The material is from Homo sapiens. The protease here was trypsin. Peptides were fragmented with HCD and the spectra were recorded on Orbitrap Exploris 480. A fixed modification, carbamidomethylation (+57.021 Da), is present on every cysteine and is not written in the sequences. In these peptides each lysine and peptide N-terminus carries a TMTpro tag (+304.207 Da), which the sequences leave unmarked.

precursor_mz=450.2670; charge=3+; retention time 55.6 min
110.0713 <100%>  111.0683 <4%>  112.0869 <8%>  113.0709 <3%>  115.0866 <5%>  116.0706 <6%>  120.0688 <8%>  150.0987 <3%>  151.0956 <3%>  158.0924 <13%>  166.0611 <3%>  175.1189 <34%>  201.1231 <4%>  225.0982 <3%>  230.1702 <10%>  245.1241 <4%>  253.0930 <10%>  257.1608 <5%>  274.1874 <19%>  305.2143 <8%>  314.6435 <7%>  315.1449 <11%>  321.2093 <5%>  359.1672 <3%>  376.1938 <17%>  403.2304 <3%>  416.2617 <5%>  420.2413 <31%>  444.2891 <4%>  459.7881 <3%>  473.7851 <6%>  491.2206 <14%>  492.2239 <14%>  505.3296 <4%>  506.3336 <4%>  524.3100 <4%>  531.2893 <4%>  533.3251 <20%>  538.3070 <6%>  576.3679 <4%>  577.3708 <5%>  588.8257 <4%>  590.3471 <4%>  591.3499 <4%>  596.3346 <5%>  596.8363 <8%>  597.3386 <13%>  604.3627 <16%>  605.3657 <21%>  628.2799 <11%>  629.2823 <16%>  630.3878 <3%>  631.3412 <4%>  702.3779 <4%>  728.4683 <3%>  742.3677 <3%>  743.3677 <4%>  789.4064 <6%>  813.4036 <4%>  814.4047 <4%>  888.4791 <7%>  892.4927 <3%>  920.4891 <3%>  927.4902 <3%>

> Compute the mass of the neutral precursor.
The expression (m/z − 1.00728) × 3 evaluates to 1347.779 Da.

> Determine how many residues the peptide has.
A total of 9 residues.

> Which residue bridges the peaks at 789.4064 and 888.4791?
Spacing 99.0727 -> valine (V), residue mass 99.0684.

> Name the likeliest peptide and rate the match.
RVSAVEEVR, 0.99

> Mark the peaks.
175.1189 (y1) | 274.1874 (y2) | 403.2304 (y3) | 631.3412 (y5) | 702.3779 (y6) | 789.4064 (y7) | 888.4791 (y8) | 473.7851 (b6 2+) | 538.3070 (b7 2+) | 158.0924 (y1-NH3) | 257.1608 (y2-NH3) | 630.3878 (b3-NH3) | 112.0869 (Imm-R-NH3) | 305.2143 (intact tag)
Likely also present: DLAIHDNSR (3+, m/z 448.91): 376.1938 (y3) | 491.2206 (y4) | 533.3251 (b2) | 604.3627 (b3) | 628.2799 (y5)